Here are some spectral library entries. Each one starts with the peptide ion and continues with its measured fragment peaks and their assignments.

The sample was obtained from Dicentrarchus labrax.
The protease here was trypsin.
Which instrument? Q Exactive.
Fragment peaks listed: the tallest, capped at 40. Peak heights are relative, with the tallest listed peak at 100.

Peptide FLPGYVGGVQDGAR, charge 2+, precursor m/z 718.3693
(110.6812,4)
(120.0810,34) = Imm-F
(127.0868,6) = int PG-CO
(129.1024,4)
(136.0755,29) = Imm-Y
(147.1127,8)
(155.0814,43) = int PG
(172.1078,5)
(175.1190,10) = y_1
(230.1136,9)
(233.1644,24) = a_2
(235.1440,5)
(243.1337,4)
(261.1591,7) = b_2
(283.3500,4)
(290.1497,9)
(303.1770,25) = y_3
(318.1446,53) = int PGY
(389.2180,24)
(417.2129,12) = int PGYV
(446.2393,3)
(474.2351,4) = int PGYVG
(529.2365,4) = y_5-NH3
(546.2620,7) = y_5
(550.3017,3)
(588.2946,20) = y_12^2
(645.3332,6) = y_6
(702.3526,21) = y_7
(759.3730,100) = y_8
(858.4406,40) = y_9
(873.4104,4)
(891.4612,3)
(934.9468,3)
(976.1945,4)
(1021.5047,18) = y_10
(1078.5253,26) = y_11
(1175.5795,21) = y_12
(1185.2258,4)
(1280.3151,4)
(1284.6108,4)
P(correct): 99%

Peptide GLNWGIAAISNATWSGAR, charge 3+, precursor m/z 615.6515
(129.1024,23)
(130.0650,25)
(136.0757,45)
(143.1179,77) = a_2
(147.1126,14)
(159.0916,59) = Imm-W
(171.1128,39) = b_2
(175.1189,32) = y_1
(185.1283,15) = int IA
(199.1803,64)
(201.1233,22) = int IS
(202.0819,16) = int SN
(227.1754,16)
(263.0845,34)
(273.1344,21) = int NW-CO
(285.1555,26) = b_3
(301.1295,20) = int NW
(303.1774,22) = y_3
(309.0902,31)
(313.1865,21) = int GIAA
(373.1830,16) = y_4-NH3
(390.2091,62) = y_4
(429.1255,34)
(447.1357,30)
(542.2054,25)
(576.2885,94) = y_5
(669.2813,19)
(677.3356,100) = y_6
(748.3718,41) = y_7
(766.3870,27) = b_8-NH3
(816.3537,13)
(845.5076,23)
(862.4140,39) = y_8
(868.4331,16)
(931.4400,17) = y_9-H2O
(932.4261,26) = y_9-NH3
(946.5540,50)
(949.4478,67) = y_9
(1059.6405,57)
(1062.5326,17) = y_10
P(correct): 99%

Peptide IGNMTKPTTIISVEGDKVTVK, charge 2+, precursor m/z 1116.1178
(230.1498,13) = int TK
(285.1554,35) = b_3
(340.1972,24)
(341.1816,6)
(347.2285,15) = y_3
(368.1928,6)
(369.1220,8)
(386.1487,10)
(416.1970,7) = b_4
(446.2971,9) = y_4
(482.2062,11)
(499.2326,23) = b_5-H2O
(500.2186,8) = b_5-NH3
(515.2578,6)
(517.2437,18) = b_5
(574.3914,19) = y_5
(627.3292,8) = b_6-H2O
(645.3370,17) = b_6
(746.4415,11) = y_7
(875.4831,9) = y_8
(974.5501,5) = y_9
(1013.5135,6)
(1043.5715,7) = y_10-H2O
(1057.5726,6) = b_10
(1061.5812,15) = y_10
(1107.6117,9) = parent-NH3^2
(1141.6124,7)
(1170.5377,17)
(1170.6554,6) = b_11
(1174.6641,12) = y_11
(1240.6764,9)
(1287.7546,6) = y_12
(1385.6289,7)
(1485.7960,6) = b_14
(1568.8888,9) = y_15-H2O
(1586.8989,100) = y_15
(1613.7388,8)
(1657.8473,7) = b_16
(1714.9924,8) = y_16
(1750.7911,8)
P(correct): 99%